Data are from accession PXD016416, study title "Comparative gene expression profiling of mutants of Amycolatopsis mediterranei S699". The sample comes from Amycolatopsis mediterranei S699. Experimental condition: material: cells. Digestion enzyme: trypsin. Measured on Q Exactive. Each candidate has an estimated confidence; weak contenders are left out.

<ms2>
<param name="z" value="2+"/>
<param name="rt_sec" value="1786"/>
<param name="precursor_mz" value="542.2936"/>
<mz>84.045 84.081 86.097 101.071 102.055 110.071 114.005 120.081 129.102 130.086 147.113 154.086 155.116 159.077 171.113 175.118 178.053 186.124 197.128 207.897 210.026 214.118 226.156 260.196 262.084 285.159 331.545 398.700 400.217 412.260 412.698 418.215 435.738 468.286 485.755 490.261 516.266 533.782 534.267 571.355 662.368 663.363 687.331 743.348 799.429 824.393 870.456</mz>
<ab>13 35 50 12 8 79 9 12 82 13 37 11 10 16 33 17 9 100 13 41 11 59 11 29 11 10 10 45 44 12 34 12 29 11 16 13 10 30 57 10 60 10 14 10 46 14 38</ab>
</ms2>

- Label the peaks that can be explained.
  y(1) 147.11 | y(2) 260.20 | y(4) 468.29 | y(6) 662.37 | y(7) 799.43 | y(7)^2 400.22 | y(8) 870.46 | y(8)^2 435.74 | b(2) 214.12 | b(3) 285.16 | b(7) 687.33 | b(8) 824.39 | b(8)^2 412.70 | y(1)-18 129.10 | y(1)-17 130.09 | a(2) 186.12 | precursor-17^2 533.78 | int VA 171.11 | immonium K-17 84.08 | immonium L/I 86.10 | immonium H 110.07

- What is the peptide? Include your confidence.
  NVAHGHAHIK
Posterior probability: 99%

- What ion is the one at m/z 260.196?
  The peak at m/z 260.196 is the ion y(2), which here means the last 2 residues (IK), charge 1+.